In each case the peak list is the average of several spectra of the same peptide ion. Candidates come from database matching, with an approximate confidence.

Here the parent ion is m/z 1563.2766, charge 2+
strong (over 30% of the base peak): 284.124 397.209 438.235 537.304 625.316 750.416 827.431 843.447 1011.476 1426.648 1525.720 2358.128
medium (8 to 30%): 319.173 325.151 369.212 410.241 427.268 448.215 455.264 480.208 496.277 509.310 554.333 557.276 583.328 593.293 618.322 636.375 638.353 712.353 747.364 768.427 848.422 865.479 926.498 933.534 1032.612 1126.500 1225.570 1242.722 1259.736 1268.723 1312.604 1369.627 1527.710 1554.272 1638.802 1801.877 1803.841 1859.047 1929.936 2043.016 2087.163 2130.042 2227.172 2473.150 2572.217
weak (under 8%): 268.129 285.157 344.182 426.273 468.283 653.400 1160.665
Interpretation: QGVGLVVDPMSLQYLVGGSVDYTEGLEGSR (prob. 0.99)
Calculated mass: 3124.5387 Da | Share of listed intensity explained: 57% | Cleavages seen: 23 of 29 | Protein match: Iron-sulfur cluster insertion protein ErpA (erpA, P0ACC3) | Position in protein: 65-94
Peak annotations: 268.13 b3-NH3, 285.16 b3, 319.17 y3, 325.15 b4-NH3, 427.27 a5, 438.24 b5-NH3, 448.22 y4, 455.26 b5, 537.30 b6-NH3, 554.33 b6, 557.28 int(PMSLQ), 618.32 y6, 636.38 b7-NH3, 653.40 b7, 747.36 y7, 750.42 b8-H2O, 768.43 b8, 848.42 y8, 865.48 b9, 1011.48 y9, 1126.50 y10, 1225.57 y11, 1312.60 y12, 1369.63 y13, 1426.65 y14, 1525.72 y15, 1554.27 prec-H2O(2+), 1638.80 y16, 1801.88 y17, 1929.94 y18, 2043.02 y19, 2130.04 y20, 2358.13 y22, 2473.15 y23, 2572.22 y24

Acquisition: Biological source: Escherichia coli. Ions fragmented via HCD.